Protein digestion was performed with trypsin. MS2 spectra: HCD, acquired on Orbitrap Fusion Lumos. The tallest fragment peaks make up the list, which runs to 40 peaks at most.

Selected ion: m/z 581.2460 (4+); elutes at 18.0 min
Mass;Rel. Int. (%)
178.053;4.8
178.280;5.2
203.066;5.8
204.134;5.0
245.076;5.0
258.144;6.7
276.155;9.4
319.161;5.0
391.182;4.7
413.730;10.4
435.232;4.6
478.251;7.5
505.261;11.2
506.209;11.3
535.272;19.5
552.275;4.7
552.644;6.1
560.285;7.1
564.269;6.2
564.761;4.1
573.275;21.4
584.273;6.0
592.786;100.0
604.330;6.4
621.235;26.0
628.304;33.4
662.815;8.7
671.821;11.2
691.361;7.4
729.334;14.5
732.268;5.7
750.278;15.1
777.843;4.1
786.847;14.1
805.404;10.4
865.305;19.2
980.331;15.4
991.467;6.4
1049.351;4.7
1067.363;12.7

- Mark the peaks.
  - y2, 276.16
- y3, 391.18
- y4, 506.21
- y5, 621.24
- y6, 750.28
- y7, 865.31
- y8, 980.33
- y9, 1067.36
- b7 2+, 413.73
- b8 2+, 478.25
- b9 2+, 535.27
- b10 2+, 592.79
- b11 2+, 628.30
- b12 2+, 671.82
- b13 2+, 729.33
- b14 2+, 786.85
- y2-H2O, 258.14
- y6-H2O, 732.27
- y9-H2O, 1049.35
- b10-NH3 2+, 584.27
- b12-H2O 2+, 662.82
- b14-H2O 2+, 777.84
- int SD, 203.07
- int ED, 245.08

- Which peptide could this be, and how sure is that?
  GRLVREDENDASDDEDDDEK - firm, 99%